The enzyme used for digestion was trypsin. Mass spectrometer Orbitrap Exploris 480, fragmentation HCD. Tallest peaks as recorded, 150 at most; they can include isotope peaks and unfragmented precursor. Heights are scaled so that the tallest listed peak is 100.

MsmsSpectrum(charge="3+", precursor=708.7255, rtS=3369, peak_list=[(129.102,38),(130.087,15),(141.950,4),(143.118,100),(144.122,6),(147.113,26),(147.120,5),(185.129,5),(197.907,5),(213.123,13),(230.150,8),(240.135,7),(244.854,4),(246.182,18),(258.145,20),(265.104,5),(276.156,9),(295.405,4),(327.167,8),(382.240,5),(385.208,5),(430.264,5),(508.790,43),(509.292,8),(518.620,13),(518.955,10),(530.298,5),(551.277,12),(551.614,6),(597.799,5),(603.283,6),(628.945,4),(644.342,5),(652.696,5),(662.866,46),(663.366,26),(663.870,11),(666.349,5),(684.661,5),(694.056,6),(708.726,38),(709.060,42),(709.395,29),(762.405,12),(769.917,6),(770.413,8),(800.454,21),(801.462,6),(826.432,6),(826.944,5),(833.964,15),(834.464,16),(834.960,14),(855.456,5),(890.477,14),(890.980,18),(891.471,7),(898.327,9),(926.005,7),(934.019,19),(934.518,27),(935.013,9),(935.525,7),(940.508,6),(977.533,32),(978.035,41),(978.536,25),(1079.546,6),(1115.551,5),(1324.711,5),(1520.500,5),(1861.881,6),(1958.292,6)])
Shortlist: {"[Carbamidomethyl]-LSSIKVDTRYTTTQQVVK": "85%", "other": "15%"}
Elemental formula: C92H158N26O31
Calculated monoisotopic mass: 2123.1586 Da
Precursor mass error: -1.9 ppm
Explained intensity: 72%
Backbone bonds with an ion: 10 of 17
Neutral mass: 2123.155 Da
Residues the ladder does not order: S3-I4, V6-D7, T8-T13
Peaks accounted for:
129.102: y1-H2O
130.087: y1-NH3
143.118: a1
144.122: a1 13C
147.113: y1
230.150: a2
240.135: b2-H2O
246.182: y2
258.145: b2
327.167: b3-H2O
662.866: y11++
663.366: y11++ 13C
663.870: y11++ 13C2
708.726: parent+++
709.060: parent+++ 13C
709.395: parent+++ 13C2
762.405: b13++
769.917: y13++
770.413: y13++ 13C
800.454: b7
801.462: b7 13C
826.432: b14++
833.964: y14++
834.464: y14++ 13C
834.960: y14++ 13C2
890.477: b15++
890.980: b15++ 13C
934.019: y16++
934.518: y16++ 13C
935.013: y16++ 13C2
977.533: y17++
978.035: y17++ 13C
978.536: y17++ 13C2
1324.711: y11